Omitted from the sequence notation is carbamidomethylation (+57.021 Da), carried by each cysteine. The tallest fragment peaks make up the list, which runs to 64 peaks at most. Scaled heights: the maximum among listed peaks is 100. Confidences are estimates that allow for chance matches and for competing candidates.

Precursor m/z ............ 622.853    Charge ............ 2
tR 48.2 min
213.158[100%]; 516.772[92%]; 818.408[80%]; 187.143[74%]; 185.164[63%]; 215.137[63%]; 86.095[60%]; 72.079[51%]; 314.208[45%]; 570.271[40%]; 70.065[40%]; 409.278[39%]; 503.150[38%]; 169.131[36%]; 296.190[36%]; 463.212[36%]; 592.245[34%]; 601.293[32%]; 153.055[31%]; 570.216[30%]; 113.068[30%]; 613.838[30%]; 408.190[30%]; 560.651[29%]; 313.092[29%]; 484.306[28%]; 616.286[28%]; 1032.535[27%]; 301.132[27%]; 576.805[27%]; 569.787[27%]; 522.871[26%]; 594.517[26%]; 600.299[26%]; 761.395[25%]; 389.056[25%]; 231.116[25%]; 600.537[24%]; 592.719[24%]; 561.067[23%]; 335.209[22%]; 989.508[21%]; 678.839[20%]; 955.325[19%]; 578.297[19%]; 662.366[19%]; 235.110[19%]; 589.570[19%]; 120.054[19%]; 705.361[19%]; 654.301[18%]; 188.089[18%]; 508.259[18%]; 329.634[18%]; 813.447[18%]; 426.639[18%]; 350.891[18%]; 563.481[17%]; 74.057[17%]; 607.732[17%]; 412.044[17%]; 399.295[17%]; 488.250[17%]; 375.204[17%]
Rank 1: LVTLGGSGGASGLR - 60%
Observed mass: 1243.691 Da
Assigned peaks: immonium V at 72.079, immonium L/I at 86.095, a2 at 185.164, b2 at 213.158, b3-H2O at 296.190, b3 at 314.208, b4-H2O at 409.278, b5 at 484.306, y12-NH3++ at 508.259, y12++ at 516.772, y7-NH3 at 600.299, parent-H2O++ at 613.838, y9 at 761.395, b10 at 813.447, y10 at 818.408, y12 at 1032.535

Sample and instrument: The sample originates from Haloferax mediterranei ATCC 33500. Sample conditions: strain: R-4 (ATCC 33500); material: membrane fraction (detergent micelles); genotype: wild type; treatment: anaerobic with 50 mM nitrate (denitrifying); time: 6 days anaerobic incubation; medium: 20% salt water with 0.5% yeast extract; extract: Triton X-100 solubilised membrane proteins; method: reversed-phase peptide LC, positive ESI QTOF, Auto MS/MS. Digestion of the proteins employed trypsin. Fragmentation | CID.